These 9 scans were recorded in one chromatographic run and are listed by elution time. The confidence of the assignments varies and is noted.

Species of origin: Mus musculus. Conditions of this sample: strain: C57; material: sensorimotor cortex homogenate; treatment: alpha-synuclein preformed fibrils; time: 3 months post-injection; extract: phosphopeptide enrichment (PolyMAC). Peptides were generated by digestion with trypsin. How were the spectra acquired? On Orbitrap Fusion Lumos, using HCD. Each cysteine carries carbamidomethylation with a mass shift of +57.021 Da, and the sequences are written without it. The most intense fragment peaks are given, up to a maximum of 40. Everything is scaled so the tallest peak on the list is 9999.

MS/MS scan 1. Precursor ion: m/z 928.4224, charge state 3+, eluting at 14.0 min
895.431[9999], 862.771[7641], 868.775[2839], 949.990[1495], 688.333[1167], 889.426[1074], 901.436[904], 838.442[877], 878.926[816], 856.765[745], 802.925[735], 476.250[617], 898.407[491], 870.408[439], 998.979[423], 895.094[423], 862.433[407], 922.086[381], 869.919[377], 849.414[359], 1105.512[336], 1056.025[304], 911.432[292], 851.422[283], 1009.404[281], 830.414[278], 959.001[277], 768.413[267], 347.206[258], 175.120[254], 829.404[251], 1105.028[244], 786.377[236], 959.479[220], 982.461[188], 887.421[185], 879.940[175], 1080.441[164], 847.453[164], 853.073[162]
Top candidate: KGGALREERPGAAGGGAS[Phospho]APGS[Phospho]PDETAR selected as M+1 [90%]
Interpreted peaks: 175.120 (y1) | 347.206 (y3) | 476.250 (y4) | 688.333 (y6) | 1009.404 (y9) | 1080.441 (y10) | 768.413 (b17 2+) | 887.421 (b19 2+) | 911.432 (y9-H3PO4) | 982.461 (y10-H3PO4) | 802.925 (b18-H3PO4 2+) | 838.442 (b19-H3PO4 2+) | 878.926 (b19-NH3 2+) | 998.979 (b22-H3PO4 2+) | 1105.028 (b24-H3PO4 2+) | 895.431 (precursor-H3PO4 3+) | 922.086 (precursor-H2O 3+)

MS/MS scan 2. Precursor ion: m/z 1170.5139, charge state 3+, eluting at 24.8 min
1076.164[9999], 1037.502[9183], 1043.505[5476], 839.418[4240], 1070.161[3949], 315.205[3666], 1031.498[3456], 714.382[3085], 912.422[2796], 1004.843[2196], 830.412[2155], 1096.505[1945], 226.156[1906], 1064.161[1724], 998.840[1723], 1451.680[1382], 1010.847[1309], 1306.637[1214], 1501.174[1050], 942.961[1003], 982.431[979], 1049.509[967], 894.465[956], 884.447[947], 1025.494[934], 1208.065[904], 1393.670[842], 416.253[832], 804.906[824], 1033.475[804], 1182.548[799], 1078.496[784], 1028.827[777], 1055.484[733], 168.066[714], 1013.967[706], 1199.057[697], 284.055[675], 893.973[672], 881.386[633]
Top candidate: not identified

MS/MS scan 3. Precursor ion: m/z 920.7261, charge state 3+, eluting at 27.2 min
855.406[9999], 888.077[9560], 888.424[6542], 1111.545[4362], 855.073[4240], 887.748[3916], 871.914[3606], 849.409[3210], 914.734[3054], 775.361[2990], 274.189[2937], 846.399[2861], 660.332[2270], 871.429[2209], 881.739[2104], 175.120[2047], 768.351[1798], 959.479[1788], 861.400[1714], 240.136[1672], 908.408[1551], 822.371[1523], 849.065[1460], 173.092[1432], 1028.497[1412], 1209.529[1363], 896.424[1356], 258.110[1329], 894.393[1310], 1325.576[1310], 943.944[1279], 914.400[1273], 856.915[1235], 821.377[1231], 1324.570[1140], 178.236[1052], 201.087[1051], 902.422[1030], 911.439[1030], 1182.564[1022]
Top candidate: AEGYEKTDDVSEKT[Phospho]S[Phospho]LADQEEVR selected as M+1 [80%]; else AEGYEKTDDVS[Phospho]EKTS[Phospho]LADQEEVR selected as M+1 [15%]
The peaks do not settle the modification site.
Interpreted peaks for the leading candidate: 175.120 (y1) | 274.189 (y2) | 660.332 (y5) | 775.361 (y6) | 846.399 (y7) | 959.479 (y8) | 201.087 (b2) | 258.110 (b3) | 894.393 (b8) | 1324.570 (b12) | 1028.497 (y9-H3PO4) | 1209.529 (y10-H3PO4) | 768.351 (b14-H3PO4 2+) | 173.092 (a2) | 1325.576 (b12 isotope)

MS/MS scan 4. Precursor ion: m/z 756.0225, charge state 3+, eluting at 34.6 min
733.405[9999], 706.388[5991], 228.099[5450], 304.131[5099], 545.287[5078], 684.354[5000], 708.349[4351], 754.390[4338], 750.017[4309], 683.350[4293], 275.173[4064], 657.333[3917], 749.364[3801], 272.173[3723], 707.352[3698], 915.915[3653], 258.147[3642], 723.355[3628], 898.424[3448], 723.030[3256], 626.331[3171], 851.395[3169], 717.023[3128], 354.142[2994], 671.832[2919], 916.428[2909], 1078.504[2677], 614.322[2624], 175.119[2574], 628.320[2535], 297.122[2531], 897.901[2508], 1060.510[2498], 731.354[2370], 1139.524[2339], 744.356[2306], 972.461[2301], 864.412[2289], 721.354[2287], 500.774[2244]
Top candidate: SSFLEDKSTT[Phospho]PKEMTLDQK selected as M+1 [40%]; else SSFLEDKS[Phospho]TTPKEMTLDQK selected as M+1 [30%]; else SSFLEDKST[Phospho]TPKEMTLDQK selected as M+1 [20%]
The peaks do not settle the modification site.
Interpreted peaks for the leading candidate: 275.173 (y2) | 864.412 (y7) | 545.287 (y9 2+) | 851.395 (y14 2+) | 915.915 (y15 2+) | 972.461 (y16 2+) | 258.147 (y2-NH3) | 304.131 (b3-H2O) | 1078.504 (b10-H3PO4) | 723.030 (precursor-H3PO4 3+) | 750.017 (precursor-NH3 3+)

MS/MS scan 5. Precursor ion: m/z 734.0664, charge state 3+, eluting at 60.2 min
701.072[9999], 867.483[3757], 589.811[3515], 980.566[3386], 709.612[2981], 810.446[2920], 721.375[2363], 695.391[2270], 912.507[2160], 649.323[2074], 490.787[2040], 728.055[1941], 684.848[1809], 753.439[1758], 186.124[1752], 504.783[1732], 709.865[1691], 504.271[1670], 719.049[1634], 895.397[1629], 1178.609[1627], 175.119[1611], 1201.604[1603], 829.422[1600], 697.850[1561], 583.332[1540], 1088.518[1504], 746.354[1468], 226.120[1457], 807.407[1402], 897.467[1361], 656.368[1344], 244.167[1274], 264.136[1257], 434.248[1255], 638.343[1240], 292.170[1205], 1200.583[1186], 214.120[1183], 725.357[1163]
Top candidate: LREQTLS[Phospho]PTIINGLHSIAR selected as M+1 [80%]; else LREQT[Phospho]LSPTIINGLHSIAR selected as M+1 [10%]
The peaks do not settle the modification site.
Interpreted peaks for the leading candidate: 175.119 (y1) | 583.332 (y5) | 292.170 (y5 2+) | 753.439 (y7) | 867.483 (y8) | 434.248 (y8 2+) | 980.566 (y9) | 490.787 (y9 2+) | 810.446 (b7-H3PO4) | 1088.518 (b9-H2O) | 504.783 (b9-H3PO4 2+) | 1201.604 (b10-H2O) | 701.072 (precursor-H3PO4 3+) | 728.055 (precursor-NH3 3+)

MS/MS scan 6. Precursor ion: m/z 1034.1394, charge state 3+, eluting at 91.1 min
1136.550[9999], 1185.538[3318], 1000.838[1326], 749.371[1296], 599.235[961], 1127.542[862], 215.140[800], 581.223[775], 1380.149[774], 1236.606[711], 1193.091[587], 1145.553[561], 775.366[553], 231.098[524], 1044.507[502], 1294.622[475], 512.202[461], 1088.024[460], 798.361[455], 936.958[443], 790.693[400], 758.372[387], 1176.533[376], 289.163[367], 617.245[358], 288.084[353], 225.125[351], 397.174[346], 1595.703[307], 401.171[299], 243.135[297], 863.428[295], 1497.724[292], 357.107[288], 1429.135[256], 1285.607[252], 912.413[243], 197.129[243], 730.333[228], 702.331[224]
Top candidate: ELGDDSLPSSQFLDGMNYLRYS[Phospho]LEGGR selected as M+1 [90%]
Interpreted peaks: 289.163 (y3) | 1595.703 (y13) | 798.361 (y13 2+) | 912.413 (y15 2+) | 1185.538 (y20 2+) | 1285.607 (y22 2+) | 1429.135 (y25 2+) | 243.135 (b2) | 617.245 (b6) | 730.333 (b7) | 1497.724 (y13-H3PO4) | 749.371 (y13-H3PO4 2+) | 863.428 (y15-H3PO4 2+) | 936.958 (y16-H3PO4 2+) | 1044.507 (y18-H3PO4 2+) | 1088.024 (y19-H3PO4 2+) | 1136.550 (y20-H3PO4 2+) | 1176.533 (y20-H2O 2+) | 1193.091 (y21-H3PO4 2+) | 1236.606 (y22-H3PO4 2+) | 1380.149 (y25-H3PO4 2+) | 225.125 (b2-H2O) | 397.174 (b4-H2O) | 512.202 (b5-H2O) | 599.235 (b6-H2O) | 215.140 (a2) | 702.331 (a7) | 288.084 (int GDD) | 401.171 (int LGDD)

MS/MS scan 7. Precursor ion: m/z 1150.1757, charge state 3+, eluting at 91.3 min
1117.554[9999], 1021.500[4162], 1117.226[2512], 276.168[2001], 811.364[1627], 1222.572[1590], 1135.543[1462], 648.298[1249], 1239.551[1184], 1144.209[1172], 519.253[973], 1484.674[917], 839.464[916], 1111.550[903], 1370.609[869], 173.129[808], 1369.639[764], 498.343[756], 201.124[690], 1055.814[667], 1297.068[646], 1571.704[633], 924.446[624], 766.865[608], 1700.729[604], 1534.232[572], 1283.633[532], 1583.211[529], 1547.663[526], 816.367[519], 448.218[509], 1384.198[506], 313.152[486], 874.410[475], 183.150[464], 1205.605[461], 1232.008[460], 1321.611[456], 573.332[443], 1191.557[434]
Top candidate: SLFGFSGSHSYS[Phospho]PITVESDFSNPLYEAGDTR selected as M+1 [55%]; else SLFGFS[Phospho]GSHSYSPITVESDFSNPLYEAGDTR selected as M+1 [15%]; else SLFGFSGSHS[Phospho]YSPITVESDFSNPLYEAGDTR selected as M+1 [10%]; else SLFGFSGS[Phospho]HSYSPITVESDFSNPLYEAGDTR selected as M+1 [10%]
The peaks do not settle the modification site.
Interpreted peaks for the leading candidate: 276.168 (y2) | 448.218 (y4) | 519.253 (y5) | 648.298 (y6) | 811.364 (y7) | 924.446 (y8) | 1021.500 (y9) | 1135.543 (y10) | 1222.572 (y11) | 1369.639 (y12) | 1484.674 (y13) | 1571.704 (y14) | 1700.729 (y15) | 201.124 (b2) | 1547.663 (b14) | 1239.551 (b12-H3PO4) | 173.129 (a2)

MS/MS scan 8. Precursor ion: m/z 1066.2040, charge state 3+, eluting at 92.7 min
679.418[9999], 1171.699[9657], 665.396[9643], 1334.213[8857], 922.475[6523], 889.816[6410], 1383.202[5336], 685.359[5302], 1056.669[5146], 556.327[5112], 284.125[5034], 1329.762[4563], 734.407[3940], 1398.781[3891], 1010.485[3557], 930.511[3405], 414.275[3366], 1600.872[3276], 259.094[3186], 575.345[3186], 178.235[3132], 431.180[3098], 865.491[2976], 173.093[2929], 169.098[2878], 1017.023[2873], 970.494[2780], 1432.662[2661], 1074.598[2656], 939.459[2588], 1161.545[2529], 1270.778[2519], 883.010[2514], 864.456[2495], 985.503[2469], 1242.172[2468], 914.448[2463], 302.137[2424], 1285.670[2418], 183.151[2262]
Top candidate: ATEEPS[Phospho]GTGSDELIKSDQVN[Deamidated]GVLVLSLLDK selected as M+1 [90%]
Interpreted peaks: 575.345 (y5) | 1056.669 (y10) | 1171.699 (y11) | 1270.778 (y12) | 1600.872 (y15) | 1383.202 (y26 2+) | 173.093 (b2) | 302.137 (b3) | 431.180 (b4) | 1242.172 (y24-H2O 2+) | 1285.670 (y25-H3PO4 2+) | 1334.213 (y26-H3PO4 2+) | 284.125 (b3-H2O)

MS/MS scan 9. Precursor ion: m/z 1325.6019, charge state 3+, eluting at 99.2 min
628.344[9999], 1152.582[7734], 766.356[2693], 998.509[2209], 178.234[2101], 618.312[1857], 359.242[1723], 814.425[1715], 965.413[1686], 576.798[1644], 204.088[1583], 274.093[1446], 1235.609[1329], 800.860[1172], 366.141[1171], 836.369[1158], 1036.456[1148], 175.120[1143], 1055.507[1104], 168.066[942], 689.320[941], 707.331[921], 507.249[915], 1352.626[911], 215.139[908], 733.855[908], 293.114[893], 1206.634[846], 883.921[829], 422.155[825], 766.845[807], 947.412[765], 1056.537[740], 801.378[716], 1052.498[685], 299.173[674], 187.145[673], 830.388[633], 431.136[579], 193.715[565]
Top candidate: TLYEEAEEASDISQQVANLAIS[Phospho]PTT[Phospho]PGPSWPGDALR selected as M+1 [70%]; else TLYEEAEEASDIS[Phospho]QQVANLAISPTT[Phospho]PGPSWPGDALR selected as M+1 [10%]; else TLYEEAEEAS[Phospho]DISQQVANLAISPTT[Phospho]PGPSWPGDALR selected as M+1 [5%]; else other [15%]
The peaks do not settle the modification site.
Interpreted peaks for the leading candidate: 175.120 (y1) | 359.242 (y3) | 628.344 (y6) | 814.425 (y7) | 998.509 (y9) | 1152.582 (y11) | 576.798 (y11 2+) | 766.356 (y14 2+) | 215.139 (b2) | 507.249 (b4) | 707.331 (b6) | 836.369 (b7) | 965.413 (b8) | 1036.456 (b9) | 1235.609 (y12-H3PO4) | 618.312 (y12-H3PO4 2+) | 800.860 (y15-H3PO4 2+) | 689.320 (b6-H2O) | 947.412 (b8-H2O) | 187.145 (a2) | 293.114 (int YE) | 299.173 (int QVA) | 422.155 (int YEE)